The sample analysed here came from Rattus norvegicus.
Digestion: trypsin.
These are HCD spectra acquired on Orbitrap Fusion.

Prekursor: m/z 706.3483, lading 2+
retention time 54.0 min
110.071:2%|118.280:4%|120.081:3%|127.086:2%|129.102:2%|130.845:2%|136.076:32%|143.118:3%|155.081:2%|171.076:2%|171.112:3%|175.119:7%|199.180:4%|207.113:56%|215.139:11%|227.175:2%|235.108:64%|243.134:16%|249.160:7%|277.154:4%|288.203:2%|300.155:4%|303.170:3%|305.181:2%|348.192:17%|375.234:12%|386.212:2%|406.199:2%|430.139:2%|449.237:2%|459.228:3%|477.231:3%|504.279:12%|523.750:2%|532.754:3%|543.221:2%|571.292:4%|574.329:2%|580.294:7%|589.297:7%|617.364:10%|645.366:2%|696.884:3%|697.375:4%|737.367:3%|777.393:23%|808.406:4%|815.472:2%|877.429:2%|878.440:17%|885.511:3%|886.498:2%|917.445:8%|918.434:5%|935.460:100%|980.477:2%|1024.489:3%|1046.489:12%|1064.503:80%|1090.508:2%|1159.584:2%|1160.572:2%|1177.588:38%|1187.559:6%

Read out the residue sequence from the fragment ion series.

Precursor neutral mass is 1410.682 Da (m/z 706.3483, charge state 2+).

y ladder, read from the C-terminal end, beginning with water plus a proton (19.018):
y1 175.119: +156.101 = R
y2 288.203: +113.084 = L/I
y3 375.234: +87.031 = S
y4 504.279: +129.045 = E
y5 617.364: +113.085 = L/I
y6 777.393: +160.029 = C(+57.02)
y7 878.440: +101.047 = T
y8 935.460: +57.020 = G
y9 1064.503: +129.043 = E
y10 1177.588: +113.085 = L/I
The whole peptide (MH+) lies 234.10 above the last y ion, matching a gap (could be A + Y, or F + S, or H + P, in either order)

b series | from N-terminus | start H+ (1.007):
b2 235.108: +234.101 = a gap (could be A + Y, or F + S, or H + P, in either order)
b3 348.192: +113.084 = L/I
b4 477.231: +129.039 = E

The steps fix {234.101}LEGTC[Carbamidomethyl]LESLR, where a mass stands for residues that they leave open. Each L may be isoleucine.

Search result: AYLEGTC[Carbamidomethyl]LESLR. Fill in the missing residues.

- AY: calculated 234.100, observed 234.101
Its calculated mass is 1410.681 Da, and the precursor gives 1410.682.

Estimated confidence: 0.99
Assignments:
ion	m/z
y8	935.460
y9	1064.503
b2	235.108
a2	207.113
y10	1177.588
imm(Y)	136.076
y6	777.393
y7	878.440
b3	348.192
internal LE	243.134
y3	375.234
y9-H2O	1046.489
y4	504.279
internal LE-CO	215.139
y5	617.364
y8-H2O	917.445
y10 2+	589.297
y1	175.119
y10-H2O 2+	580.294
internal YL-CO	249.160
y8-NH3	918.434
internal YL	277.154
internal LEG	300.155
b4	477.231
b4-H2O	459.228
y9 2+	532.754
y10-H2O	1159.584
a4	449.237
internal YLE	406.199
y2	288.203
y9-H2O 2+	523.750